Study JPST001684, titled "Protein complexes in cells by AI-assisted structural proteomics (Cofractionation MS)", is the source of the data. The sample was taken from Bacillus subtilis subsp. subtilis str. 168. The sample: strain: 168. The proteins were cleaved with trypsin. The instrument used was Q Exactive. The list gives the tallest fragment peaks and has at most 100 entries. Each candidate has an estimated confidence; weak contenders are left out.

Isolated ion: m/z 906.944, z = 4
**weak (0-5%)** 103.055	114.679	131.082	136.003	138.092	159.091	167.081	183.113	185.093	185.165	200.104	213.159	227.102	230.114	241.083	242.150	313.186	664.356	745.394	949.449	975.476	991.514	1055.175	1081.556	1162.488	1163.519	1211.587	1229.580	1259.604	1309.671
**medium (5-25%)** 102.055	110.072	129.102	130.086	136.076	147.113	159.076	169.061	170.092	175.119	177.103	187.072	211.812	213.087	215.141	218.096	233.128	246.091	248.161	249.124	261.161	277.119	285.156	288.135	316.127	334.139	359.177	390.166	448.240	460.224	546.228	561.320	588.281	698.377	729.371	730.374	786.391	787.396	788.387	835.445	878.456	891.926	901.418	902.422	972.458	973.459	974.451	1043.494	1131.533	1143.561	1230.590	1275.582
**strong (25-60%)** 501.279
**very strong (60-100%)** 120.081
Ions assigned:
ion	m/z
y1 +K	147.113
y2 +T	248.161
y4 +AE	448.240
y5 +L	561.320
y6 +H	698.377
y7 +H	835.445
y11	1309.671
y15++	891.926
b2 +EG	187.072
b3 +F	334.139
b11	1211.587
y1-H2O	129.102
y1-NH3	130.086
b2-H2O	169.061
b3-H2O	316.127
b5-H2O	546.228
a1	102.055
a2	159.076
prec-H2O++++	902.422
internal GLN	285.156
internal EPY	390.166
H immonium	110.072
F immonium	120.081
Y immonium	136.076
First choice: EGFETGLNIHLEPYELSQEELDFVHHLAETK
ID confidence: fairly high
Alternatives: n/a
Mods: none; Theoretical neutral mass: 3623.7420 Da; Matched intensity: 40%; Bonds covered: 11 of 30; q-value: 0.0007; Source protein: Octanoyltransferase LipM (lipM, P54511); Position in protein: 238-268; Species: Bacillus subtilis; Order not fixed by the main ion series: E1-G2, E4-L11, E12-L16, S17-E20, L21-V24, A28-E29